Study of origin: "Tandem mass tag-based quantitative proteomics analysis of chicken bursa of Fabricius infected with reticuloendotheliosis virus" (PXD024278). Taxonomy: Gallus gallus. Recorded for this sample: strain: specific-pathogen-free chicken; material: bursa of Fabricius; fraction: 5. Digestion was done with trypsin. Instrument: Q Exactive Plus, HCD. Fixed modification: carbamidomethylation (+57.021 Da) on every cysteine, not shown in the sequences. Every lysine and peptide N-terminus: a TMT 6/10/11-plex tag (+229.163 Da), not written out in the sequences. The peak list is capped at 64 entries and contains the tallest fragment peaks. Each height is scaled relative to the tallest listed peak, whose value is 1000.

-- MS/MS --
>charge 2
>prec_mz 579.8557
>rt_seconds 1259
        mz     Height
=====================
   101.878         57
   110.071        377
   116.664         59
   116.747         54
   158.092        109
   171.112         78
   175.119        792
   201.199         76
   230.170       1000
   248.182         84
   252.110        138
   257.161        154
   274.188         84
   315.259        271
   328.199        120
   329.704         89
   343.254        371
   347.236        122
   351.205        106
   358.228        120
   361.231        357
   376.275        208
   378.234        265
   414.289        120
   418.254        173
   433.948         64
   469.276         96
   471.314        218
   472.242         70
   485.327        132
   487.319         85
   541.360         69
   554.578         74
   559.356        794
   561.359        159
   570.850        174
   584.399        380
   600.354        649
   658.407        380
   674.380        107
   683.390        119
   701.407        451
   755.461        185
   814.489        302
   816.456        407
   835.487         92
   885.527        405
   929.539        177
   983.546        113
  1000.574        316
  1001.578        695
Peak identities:
175.119	y1
274.188	y2
559.356	y5
674.380	y6
816.456	y8
343.254	b1
414.289	b2
485.327	b3
600.354	b4
701.407	b5
814.489	b6
885.527	b7
158.092	y1-NH3
257.161	y2-NH3
328.199	y3-NH3
683.390	b5-H2O
315.259	a1
570.850	precursor-H2O^2
171.112	internal-AV
230.170	whole tag
Rank 1: LAADTLAVR
Est. probability: 0.99
Modified residues: only the fixed ones; Theoretical neutral mass: 1157.6971 Da; Precursor error: -0.2 ppm; Backbone bonds with an ion: 8 of 8; Species: Gallus gallus; Order not fixed by the main ion series: none